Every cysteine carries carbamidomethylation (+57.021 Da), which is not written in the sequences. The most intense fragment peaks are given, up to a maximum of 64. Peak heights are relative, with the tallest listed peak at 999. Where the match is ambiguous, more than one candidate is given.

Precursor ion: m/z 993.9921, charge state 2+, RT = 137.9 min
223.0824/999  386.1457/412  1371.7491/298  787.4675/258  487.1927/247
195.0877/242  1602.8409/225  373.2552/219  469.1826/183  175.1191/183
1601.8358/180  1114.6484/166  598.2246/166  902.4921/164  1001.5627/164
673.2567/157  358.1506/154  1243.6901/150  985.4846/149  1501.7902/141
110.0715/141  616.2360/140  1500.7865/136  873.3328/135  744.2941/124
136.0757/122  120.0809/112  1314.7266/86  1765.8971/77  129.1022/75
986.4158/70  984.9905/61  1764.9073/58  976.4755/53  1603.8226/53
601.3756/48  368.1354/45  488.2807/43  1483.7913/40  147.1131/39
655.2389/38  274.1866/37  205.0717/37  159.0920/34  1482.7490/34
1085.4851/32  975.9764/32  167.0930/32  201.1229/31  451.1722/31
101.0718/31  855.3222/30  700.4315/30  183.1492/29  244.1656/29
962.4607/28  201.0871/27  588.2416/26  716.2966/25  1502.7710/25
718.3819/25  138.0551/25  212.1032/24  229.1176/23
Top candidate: (fo)-GHYTEGAELVDSVLDVVR
Confidence: probable, 90%
PTMs: formylation on the N-terminus
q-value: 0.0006
Measured neutral mass: 1985.970 Da
Explained peaks: 110.0715 [imm. H]; 136.0757 [imm. Y]; 175.1191 [y1]; 195.0877 [a2]; 201.0871 [internal AE]; 201.1229 [internal LD-28]; 205.0717 [b2-18]; 223.0824 [b2]; 229.1176 [internal LD]; 274.1866 [y2]; 358.1506 [a3]; 368.1354 [b3-18]; 373.2552 [y3]; 386.1457 [b3]; 469.1826 [b4-18]; 487.1927 [b4]; 488.2807 [y4]; 588.2416 [a5]; 598.2246 [b5-18]; 616.2360 [b5]; 673.2567 [b6]; 700.4315 [y6]; 716.2966 [a7]; 744.2941 [b7]; 787.4675 [y7]; 855.3222 [b8-18]; 873.3328 [b8]; 902.4921 [y8]; 984.9905 [parent-18(2+)]; 985.4846 [parent-17(2+)]; 986.4158 [b9]; 1001.5627 [y9]; 1085.4851 [b10]; 1114.6484 [y10]; 1243.6901 [y11]; 1314.7266 [y12]; 1371.7491 [y13]; 1500.7865 [y14]; 1501.7902 [y14 isotope]; 1601.8358 [y15]; 1602.8409 [y15 isotope]; 1764.9073 [y16]; 1765.8971 [y16 isotope]

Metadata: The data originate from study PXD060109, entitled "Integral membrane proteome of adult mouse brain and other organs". Sample origin: Mus musculus. Sample details: genotype: wild type; material: lung; extract: integral membrane fraction (carbonate-extracted); time: adult. Cleavage enzyme: trypsin.